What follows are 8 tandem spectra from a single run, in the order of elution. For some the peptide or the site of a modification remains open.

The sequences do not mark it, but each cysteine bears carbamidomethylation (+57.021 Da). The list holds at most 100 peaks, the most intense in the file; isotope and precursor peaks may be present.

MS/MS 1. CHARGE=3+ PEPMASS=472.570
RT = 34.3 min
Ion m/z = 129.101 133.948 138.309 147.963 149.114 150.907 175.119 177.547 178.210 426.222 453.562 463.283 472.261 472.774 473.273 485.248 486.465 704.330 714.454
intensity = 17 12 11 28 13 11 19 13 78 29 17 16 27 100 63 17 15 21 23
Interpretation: K(gg)QNVQFMHNR 90%
PTMs: a diglycine remnant of ubiquitin on K1
Bonds covered: 4 of 9
From protein: Ubiquitin carboxyl-terminal hydrolase 9X (USP9X, Q93008)
Position in protein: 1993-2002
Fragment matches:
- y1, 175.119
- y3, 426.222
- b3, 485.248
- y5, 704.330

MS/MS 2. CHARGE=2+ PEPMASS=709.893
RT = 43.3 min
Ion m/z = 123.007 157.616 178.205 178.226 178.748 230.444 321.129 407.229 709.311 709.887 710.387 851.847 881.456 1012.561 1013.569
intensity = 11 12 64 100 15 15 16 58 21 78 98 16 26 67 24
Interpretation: KHLDK(gg)YIPYK 45%; alternatively K(gg)HLDKYIPYK 15%
The peaks do not settle the modification site.
Fragment matches, assuming the first:
- y3, 407.229
- b6-H2O, 881.456
- b7, 1012.561
- b7 M+1, 1013.569

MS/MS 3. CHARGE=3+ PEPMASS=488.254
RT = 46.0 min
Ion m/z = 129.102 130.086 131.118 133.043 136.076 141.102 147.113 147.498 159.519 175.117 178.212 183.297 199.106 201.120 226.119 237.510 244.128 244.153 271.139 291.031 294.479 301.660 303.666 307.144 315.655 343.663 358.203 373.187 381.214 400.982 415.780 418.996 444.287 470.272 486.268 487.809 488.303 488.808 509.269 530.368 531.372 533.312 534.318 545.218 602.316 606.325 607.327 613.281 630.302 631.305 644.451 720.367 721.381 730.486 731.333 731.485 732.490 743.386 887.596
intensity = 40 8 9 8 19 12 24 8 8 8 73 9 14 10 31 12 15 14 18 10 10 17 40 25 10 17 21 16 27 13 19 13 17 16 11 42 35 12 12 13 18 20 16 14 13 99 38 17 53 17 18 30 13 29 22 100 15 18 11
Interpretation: IK(gg)NCLNPQFSK 99%
PTMs: a diglycine remnant of ubiquitin on K2
Bonds covered: 7 of 10
From protein: Copine-3 (CPNE3, O75131)
Position in protein: 51-61
Fragment matches:
- y1-H2O, 129.102
- y1-NH3, 130.086
- immonium C(cam), 133.043
- y1, 147.113
- y5^2, 303.666
- b4-NH3^2, 307.144
- b4^2, 315.655
- int. PQF, 373.187
- y3, 381.214
- b3, 470.272
- y4, 509.269
- y5, 606.325
- y5 M+1, 607.327
- b4-NH3, 613.281
- b4, 630.302
- b4 M+1, 631.305
- y6, 720.367
- b5, 743.386

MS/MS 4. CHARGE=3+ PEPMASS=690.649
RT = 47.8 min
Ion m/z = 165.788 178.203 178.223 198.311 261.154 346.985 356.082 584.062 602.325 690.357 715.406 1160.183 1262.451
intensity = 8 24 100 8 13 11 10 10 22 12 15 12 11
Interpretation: M(ox)SM(ox)K(gg)EVDEQMLNVQNK 30%; alternatively MSM(ox)K(gg)EVDEQM(ox)LNVQNK 15%; alternatively M(ox)SMK(gg)EVDEQM(ox)LNVQNK 15%
The peaks do not settle the modification site.
Fragment matches, assuming the first:
- y2, 261.154
- y5, 602.325
- y6, 715.406

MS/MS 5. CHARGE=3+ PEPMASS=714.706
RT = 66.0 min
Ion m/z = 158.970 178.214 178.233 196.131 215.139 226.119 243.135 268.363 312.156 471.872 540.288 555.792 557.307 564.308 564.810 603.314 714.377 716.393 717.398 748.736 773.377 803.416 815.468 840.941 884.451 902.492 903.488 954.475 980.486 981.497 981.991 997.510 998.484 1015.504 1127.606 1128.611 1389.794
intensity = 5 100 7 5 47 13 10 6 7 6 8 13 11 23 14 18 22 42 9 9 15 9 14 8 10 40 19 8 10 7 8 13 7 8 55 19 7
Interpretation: EISESK(gg)NLPQSVIENVGGK 90%
PTMs: a diglycine remnant of ubiquitin on K6
Bonds covered: 7 of 18
From protein: Poly(A) polymerase alpha (PAPOLA, P51003)
Position in protein: 78-96
Fragment matches:
- a2, 215.139
- int. PQ, 226.119
- b2, 243.135
- b3-H2O, 312.156
- y11-NH3^2, 555.792
- int. SK(gg)NL, 557.307
- y11^2, 564.308
- y11^2 M+1, 564.810
- y6, 603.314
- y7, 716.393
- y7 M+1, 717.398
- y8, 815.468
- y9, 902.492
- y9 M+1, 903.488
- b8-H2O, 997.510
- b18^2, 998.484
- b8, 1015.504
- y11, 1127.606
- y11 M+1, 1128.611

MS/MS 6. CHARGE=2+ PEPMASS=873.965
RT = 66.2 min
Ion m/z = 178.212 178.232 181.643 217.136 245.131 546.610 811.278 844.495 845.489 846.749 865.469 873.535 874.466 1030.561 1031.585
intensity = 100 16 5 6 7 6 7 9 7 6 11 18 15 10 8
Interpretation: MLETK(gg)WSLLQQQK 90%
PTMs: a diglycine remnant of ubiquitin on K5
Bonds covered: 3 of 12
From protein: Keratin, type II cytoskeletal 8 (KRT8, P05787)
Position in protein: 118-130
Fragment matches:
- a2, 217.136
- b2, 245.131
- y7, 844.495
- y8, 1030.561

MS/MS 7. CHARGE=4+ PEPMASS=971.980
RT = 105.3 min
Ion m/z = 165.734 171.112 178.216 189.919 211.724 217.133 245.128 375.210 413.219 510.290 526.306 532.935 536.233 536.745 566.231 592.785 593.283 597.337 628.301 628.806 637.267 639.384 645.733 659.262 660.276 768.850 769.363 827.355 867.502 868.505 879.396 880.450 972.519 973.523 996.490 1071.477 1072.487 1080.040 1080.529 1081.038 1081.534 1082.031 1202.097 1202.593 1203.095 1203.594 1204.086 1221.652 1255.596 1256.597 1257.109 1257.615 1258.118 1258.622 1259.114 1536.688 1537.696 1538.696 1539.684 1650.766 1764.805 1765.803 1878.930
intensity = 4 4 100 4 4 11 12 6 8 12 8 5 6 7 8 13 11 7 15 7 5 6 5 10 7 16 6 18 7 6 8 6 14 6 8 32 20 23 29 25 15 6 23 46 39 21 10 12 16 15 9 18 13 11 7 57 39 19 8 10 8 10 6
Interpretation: TGGAEDGAPAPFIAVQPFPALLDLPMGSDAVK(gg)ASCGSR 90%
PTMs: a diglycine remnant of ubiquitin on K32
Bonds covered: 10 of 37
From protein: RCC1 domain-containing protein 1 (RCCD1, A6NED2)
Position in protein: 273-310
Fragment matches:
- int. AV, 171.112
- y2-NH3, 245.128
- int. PAPF, 413.219
- int. PALLD, 510.290
- int. PAPFI, 526.306
- y5, 566.231
- int. PAPFIA, 597.337
- y6, 637.267
- int. PFPALL, 639.384
- b8, 659.262
- y14^2, 768.850
- b10, 827.355
- b12, 1071.477
- b12 M+1, 1072.487
- y20^2, 1080.040
- y22^2, 1202.097
- y22^2 M+1, 1202.593
- y22^2 M+2, 1203.095
- y22^2 M+3, 1203.594
- b14, 1255.596
- b14 M+1, 1256.597
- y23-NH3^2, 1257.615
- y23-NH3^2 M+1, 1258.118
- y23-NH3^2 M+2, 1258.622
- y23-NH3^2 M+3, 1259.114
- y14, 1536.688
- y14 M+1, 1537.696
- y14 M+2, 1538.696
- y16, 1764.805
- y16 M+1, 1765.803

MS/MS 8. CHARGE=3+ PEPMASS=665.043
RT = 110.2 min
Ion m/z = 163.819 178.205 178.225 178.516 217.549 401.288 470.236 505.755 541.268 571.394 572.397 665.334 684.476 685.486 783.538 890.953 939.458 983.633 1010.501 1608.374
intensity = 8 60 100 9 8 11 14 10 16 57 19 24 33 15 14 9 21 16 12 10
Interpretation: YK(gg)EVYAAAAEVLGLILR 90%
PTMs: a diglycine remnant of ubiquitin on K2
Bonds covered: 7 of 16
From protein: DNA-dependent protein kinase catalytic subunit (PRKDC, P78527)
Position in protein: 2312-2328
Fragment matches:
- y3, 401.288
- b7^2, 470.236
- b8^2, 505.755
- b9^2, 541.268
- y5, 571.394
- y5 M+1, 572.397
- y6, 684.476
- y6 M+1, 685.486
- y7, 783.538
- b7, 939.458
- y9, 983.633
- b8, 1010.501

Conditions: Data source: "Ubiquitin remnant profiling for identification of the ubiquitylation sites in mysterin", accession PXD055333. The sample originates from Homo sapiens. Digest: trypsin. Tandem mass spectra were obtained on Orbitrap Fusion Lumos by means of HCD fragmentation.